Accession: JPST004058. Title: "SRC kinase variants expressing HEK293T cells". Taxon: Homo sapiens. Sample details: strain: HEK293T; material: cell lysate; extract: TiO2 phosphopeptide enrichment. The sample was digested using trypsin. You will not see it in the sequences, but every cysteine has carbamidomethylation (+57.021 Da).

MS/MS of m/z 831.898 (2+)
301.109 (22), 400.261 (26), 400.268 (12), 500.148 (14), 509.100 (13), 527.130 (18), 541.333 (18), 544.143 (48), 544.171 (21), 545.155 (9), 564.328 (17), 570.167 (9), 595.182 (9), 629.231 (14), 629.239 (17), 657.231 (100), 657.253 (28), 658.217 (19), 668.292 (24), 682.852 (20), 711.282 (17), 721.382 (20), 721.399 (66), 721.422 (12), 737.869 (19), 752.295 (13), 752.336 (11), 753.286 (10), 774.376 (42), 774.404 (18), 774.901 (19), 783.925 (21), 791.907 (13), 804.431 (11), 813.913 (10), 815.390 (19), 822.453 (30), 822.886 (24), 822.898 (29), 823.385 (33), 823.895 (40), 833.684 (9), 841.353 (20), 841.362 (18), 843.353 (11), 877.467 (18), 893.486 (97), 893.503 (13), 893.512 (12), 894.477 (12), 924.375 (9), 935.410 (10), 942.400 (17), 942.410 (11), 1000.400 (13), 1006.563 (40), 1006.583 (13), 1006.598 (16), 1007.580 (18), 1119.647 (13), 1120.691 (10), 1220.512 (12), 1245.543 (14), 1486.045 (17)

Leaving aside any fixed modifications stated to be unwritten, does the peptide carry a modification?
Yes, phosphorylation on Y4.

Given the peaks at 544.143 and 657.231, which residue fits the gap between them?
Difference 113.088, in line with leucine or isoleucine (L/I) (residue mass 113.084).

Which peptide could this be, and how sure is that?
DGQY(ph)ILATGTYKPR - 99%

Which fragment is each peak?
400.27: y3, 721.40: y6, 822.45: y7, 893.49: y8, 1006.56: y9, 1119.65: y10, 774.38: y13^2+, 301.11: b3, 544.14: b4, 657.23: b5, 841.35: b7, 942.40: b8, 804.43: y7-H2O, 752.30: b6-H2O, 753.29: b6-NH3, 924.38: b8-H2O, 1245.54: b11-H2O, 629.23: a5, 822.90: p-H2O^2+, 823.39: p-NH3^2+

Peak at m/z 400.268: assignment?
That peak, m/z 400.268, is y3: the last 3 residues (KPR), charge 1+.

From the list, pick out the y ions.
y3, y6, y7, y8, y9, y10 and y13.

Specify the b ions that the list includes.
b3, b4, b5, b7 and b8.